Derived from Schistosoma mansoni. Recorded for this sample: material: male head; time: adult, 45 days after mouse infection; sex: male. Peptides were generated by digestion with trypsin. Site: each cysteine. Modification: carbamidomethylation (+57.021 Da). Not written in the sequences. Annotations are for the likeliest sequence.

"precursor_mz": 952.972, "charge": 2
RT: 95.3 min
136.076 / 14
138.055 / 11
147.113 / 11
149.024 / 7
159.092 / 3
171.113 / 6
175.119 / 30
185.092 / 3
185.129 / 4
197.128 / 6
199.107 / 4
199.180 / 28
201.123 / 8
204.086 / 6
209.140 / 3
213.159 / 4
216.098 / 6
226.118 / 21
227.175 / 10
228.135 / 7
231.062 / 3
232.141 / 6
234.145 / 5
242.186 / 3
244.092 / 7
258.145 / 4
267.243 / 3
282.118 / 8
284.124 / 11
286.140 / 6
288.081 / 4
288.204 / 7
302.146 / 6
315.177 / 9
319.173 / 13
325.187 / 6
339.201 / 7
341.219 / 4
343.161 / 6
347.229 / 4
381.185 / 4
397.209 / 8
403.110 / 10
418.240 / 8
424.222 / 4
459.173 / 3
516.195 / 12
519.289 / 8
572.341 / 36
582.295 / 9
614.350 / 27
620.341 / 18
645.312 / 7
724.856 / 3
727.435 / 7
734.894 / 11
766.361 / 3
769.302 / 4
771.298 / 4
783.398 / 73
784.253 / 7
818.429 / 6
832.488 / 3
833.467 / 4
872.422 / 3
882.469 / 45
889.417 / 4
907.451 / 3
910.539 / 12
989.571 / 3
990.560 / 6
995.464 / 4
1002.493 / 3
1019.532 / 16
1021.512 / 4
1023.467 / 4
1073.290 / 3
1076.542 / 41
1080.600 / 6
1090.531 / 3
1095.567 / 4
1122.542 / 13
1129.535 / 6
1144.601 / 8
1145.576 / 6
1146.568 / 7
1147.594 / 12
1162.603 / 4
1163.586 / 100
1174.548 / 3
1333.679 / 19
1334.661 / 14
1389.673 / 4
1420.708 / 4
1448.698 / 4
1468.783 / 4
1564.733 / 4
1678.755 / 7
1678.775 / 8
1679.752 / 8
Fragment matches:
m/z 136.076: Imm-Y
m/z 171.113: int. GI
m/z 175.119: y1
m/z 199.180: a2
m/z 201.123: int. IS
m/z 227.175: b2
m/z 231.062: int. DD
m/z 232.141: y2
m/z 258.145: int. GIS
m/z 282.118: int. SGH
m/z 286.140: int. N(deam)GI
m/z 288.081: int. DN(deam)G
m/z 302.146: y3-NH3
m/z 319.173: y3
m/z 381.185: int. SGHV
m/z 403.110: int. DDN(deam)G
m/z 418.240: y4
m/z 459.173: int. IDDN(deam)
m/z 519.289: y5
m/z 582.295: y11++
m/z 620.341: y6
m/z 724.856: y14++
m/z 766.361: y7-NH3
m/z 783.398: y7
m/z 882.469: y8
m/z 1002.493: y9-NH3
m/z 1019.532: y9
m/z 1023.467: b10
m/z 1076.542: y10
m/z 1122.542: b11
m/z 1145.576: y11-H2O
m/z 1146.568: y11-NH3
m/z 1163.586: y11
m/z 1333.679: y13
m/z 1448.698: y14
m/z 1678.775: y16
Peptide call: LIDDN(deam)GISGHVYTTVSGR (95%)
PTMs: deamidation on N5
Calculated monoisotopic mass: 1903.9276 Da
Intensity explained: 56%
Backbone bonds with an ion: 14 of 17
From protein: phosphoglucomutase (alpha-D-glucose-1,6-bisphosphate-dependent) (A0A5K4FE41)
Location: 657-674
Protein's organism: Schistosoma mansoni
Measured neutral mass: 1903.929 Da
Residues the ladder does not order: G6-I7